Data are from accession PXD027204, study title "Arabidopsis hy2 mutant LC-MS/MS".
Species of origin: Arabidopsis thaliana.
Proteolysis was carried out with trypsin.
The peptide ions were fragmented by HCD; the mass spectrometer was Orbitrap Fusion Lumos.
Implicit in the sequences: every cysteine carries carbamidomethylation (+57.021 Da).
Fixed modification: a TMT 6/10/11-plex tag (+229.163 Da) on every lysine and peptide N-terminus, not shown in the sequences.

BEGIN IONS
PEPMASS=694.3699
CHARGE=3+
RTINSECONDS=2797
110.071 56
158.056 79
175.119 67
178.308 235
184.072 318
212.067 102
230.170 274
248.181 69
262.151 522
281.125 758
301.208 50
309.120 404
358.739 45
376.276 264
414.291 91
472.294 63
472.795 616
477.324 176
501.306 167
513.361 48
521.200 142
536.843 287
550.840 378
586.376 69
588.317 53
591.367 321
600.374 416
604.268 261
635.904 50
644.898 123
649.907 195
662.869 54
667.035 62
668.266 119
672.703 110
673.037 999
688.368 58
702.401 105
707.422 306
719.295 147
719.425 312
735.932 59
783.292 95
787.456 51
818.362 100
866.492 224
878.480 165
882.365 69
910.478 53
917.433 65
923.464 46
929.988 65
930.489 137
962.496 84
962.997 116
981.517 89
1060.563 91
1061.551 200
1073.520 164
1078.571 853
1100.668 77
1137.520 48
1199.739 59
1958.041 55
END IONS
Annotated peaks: 673.04 parent-CH4SO+++; 472.80 b_4++; 262.15 y_2; 600.37 b_7++; 550.84 b_6++; 591.37 b_7-H2O++; 707.42 b_9++; 230.17 intact tag; 604.27 y_6-CH4SO; 649.91 b_8++; 501.31 b_5++; 1073.52 y_11-CH4SO; 719.30 y_7-CH4SO; 668.27 y_6; 818.36 y_8-CH4SO; 783.29 y_7; 1100.67 b_6; 882.37 y_8; 586.38 internal-KLD; 175.12 y_1; 917.43 y_9-CH4SO; 735.93 b_10++; 1199.74 b_7; 688.37 parent-H2O+++; 910.48 b_13++; 1137.52 y_11; 358.74 b_2++
Peptide call: EKLDGVVVN(deam)GSM(ox)DSR
Estimated confidence: 98%
Modified residues: deamidation on N9 and oxidation on M12; Chemical formula: C81[13C]8H151N21[15N]2O31S; Mass error: +0.1 ppm; Intensity explained: 48%; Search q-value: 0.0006; Neutral mass: 2080.088 Da; Order not fixed by the main ion series: E1-K2, L3-D4, S11-D13